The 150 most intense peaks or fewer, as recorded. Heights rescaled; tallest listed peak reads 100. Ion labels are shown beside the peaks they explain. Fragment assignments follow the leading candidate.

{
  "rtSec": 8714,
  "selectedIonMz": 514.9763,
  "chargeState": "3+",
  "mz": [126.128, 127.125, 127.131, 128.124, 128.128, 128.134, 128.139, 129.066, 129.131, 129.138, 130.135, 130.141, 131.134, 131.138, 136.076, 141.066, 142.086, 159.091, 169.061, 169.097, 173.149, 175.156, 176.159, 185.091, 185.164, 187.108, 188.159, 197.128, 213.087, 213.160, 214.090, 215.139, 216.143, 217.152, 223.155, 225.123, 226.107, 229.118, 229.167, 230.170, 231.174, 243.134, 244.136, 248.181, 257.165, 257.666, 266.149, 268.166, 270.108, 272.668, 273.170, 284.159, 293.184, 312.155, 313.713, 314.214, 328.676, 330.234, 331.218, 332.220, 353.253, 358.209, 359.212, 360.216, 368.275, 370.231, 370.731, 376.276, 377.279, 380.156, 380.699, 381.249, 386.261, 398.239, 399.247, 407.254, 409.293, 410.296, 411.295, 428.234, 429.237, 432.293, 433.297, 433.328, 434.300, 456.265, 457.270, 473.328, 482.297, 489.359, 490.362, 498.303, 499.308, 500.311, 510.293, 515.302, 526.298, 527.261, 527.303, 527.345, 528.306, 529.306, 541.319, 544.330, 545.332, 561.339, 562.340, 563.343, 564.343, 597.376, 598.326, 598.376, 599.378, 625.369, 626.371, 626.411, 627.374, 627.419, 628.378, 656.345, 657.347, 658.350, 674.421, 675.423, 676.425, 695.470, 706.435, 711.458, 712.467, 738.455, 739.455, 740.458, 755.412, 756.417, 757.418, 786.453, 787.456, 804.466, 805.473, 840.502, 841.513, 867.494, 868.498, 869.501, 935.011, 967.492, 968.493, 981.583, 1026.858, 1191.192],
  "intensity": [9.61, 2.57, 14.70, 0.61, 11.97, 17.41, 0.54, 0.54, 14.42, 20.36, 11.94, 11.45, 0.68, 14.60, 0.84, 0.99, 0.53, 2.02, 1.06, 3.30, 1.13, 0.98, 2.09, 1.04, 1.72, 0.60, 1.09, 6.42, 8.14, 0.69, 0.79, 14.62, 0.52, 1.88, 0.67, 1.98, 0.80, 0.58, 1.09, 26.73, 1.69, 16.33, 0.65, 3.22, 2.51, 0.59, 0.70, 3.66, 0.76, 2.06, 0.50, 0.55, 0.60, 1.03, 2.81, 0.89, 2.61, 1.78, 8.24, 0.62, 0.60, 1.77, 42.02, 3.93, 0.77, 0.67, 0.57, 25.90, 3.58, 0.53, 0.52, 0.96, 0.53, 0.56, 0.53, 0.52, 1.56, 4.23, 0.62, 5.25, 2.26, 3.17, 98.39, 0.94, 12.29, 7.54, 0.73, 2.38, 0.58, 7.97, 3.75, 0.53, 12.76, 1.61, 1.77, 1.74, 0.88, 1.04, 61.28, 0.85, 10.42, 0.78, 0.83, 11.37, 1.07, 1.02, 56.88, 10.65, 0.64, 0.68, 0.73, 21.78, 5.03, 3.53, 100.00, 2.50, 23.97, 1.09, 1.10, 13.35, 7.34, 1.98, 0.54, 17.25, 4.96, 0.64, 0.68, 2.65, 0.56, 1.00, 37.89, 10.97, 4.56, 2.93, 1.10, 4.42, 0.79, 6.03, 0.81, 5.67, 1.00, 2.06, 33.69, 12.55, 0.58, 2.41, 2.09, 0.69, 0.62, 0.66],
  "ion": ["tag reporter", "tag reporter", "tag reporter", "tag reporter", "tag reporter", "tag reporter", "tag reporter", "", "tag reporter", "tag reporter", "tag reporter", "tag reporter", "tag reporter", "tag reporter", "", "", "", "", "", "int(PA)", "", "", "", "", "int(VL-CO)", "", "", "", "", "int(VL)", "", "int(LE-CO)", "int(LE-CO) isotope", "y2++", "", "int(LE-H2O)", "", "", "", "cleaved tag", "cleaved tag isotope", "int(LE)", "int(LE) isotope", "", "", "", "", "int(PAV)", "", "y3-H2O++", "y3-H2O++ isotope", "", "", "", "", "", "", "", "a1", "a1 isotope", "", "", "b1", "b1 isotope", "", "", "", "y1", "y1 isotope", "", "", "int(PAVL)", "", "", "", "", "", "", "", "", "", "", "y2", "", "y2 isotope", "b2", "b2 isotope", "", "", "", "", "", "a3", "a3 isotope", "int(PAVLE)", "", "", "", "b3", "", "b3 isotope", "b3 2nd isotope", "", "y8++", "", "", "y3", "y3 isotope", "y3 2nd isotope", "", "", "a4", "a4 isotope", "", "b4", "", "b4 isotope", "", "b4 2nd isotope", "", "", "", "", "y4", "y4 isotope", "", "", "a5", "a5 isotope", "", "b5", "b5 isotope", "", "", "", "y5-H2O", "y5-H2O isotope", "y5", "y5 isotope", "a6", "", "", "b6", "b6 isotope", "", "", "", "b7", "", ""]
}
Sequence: (tmt)-EPAVLELEGK(tmt)
Confidence: 99%
Modifications: a TMT 6/10/11-plex tag on the N-terminus and a TMT 6/10/11-plex tag on K10
Elemental formula: C64[13C]8H121N13[15N]2O21
Explained intensity: 85%
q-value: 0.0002
Measured neutral mass: 1541.907 Da

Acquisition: The sample was taken from Homo sapiens. The sample: material: lung tissue; clinical group: never-smoker lung adenocarcinoma without EGFR or ALK alteration; extract: tryptic peptides, high-pH reversed-phase fraction, global proteome; fraction: 4. Digested with trypsin. Fragmentation: HCD; instrument: Q Exactive.